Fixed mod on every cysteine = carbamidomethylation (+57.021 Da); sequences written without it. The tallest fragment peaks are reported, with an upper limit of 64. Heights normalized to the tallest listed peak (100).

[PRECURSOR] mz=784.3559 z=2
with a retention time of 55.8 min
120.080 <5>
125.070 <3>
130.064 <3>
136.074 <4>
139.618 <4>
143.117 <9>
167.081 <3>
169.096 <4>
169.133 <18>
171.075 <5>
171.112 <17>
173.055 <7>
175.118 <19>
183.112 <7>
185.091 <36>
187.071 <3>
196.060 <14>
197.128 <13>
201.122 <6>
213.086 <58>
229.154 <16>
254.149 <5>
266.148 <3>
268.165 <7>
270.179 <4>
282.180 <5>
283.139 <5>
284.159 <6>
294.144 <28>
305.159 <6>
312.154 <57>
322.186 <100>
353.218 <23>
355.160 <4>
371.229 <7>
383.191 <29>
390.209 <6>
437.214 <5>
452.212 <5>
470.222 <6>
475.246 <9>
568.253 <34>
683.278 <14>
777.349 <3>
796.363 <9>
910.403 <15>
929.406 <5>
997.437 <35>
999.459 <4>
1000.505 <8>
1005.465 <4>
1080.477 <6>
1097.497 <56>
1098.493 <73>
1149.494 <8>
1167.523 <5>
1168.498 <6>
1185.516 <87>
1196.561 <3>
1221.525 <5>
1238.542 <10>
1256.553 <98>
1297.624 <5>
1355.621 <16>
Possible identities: {"DPVASTSNLDMDFR": "99%"}
Chemical formula: C65H102N18O25S | Precursor mass error: -0.7 ppm | Bonds covered: 12 of 13 | Protein: Phospholipid transfer protein (PLTP, P55058) | Protein's organism: Homo sapiens
Peak identities: 322.186 [y2], 1256.553 [y11], 1185.516 [y10], 1098.493 [y9], 213.086 [b2], 312.154 [b3], 185.091 [a2], 997.437 [y8], 568.253 [y4], 383.191 [b4], 294.144 [b3-H2O], 175.118 [y1], 169.133 [internal PV-CO], 171.112 [internal VA], 1355.621 [y12], 910.403 [y7], 683.278 [y5], 197.128 [internal PV], 1238.542 [y11-H2O], 796.363 [y6], 143.117 [internal VA-CO], 268.165 [internal PVA], 1168.498 [y10-NH3], 284.159 [a3], 470.222 [b5], 305.159 [y2-NH3], 1080.477 [y9-H2O], 437.214 [y3], 120.080 [imm(F)], 452.212 [b5-H2O]

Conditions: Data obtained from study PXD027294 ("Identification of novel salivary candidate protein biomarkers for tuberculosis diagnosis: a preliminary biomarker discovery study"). Sample source (organism): Homo sapiens. Salivary proteins methanol/chloroform precipitated, FASP trypsin digestion, C18 desalting; nanoLC C18 (60 min 6-40% acetonitrile gradient) on Q Exactive Orbitrap, top-10 data-dependent acquisition, positive mode. Sample conditions: material: saliva. Peptides were generated by digestion with trypsin. The spectra come from Q Exactive, and fragmentation was by HCD.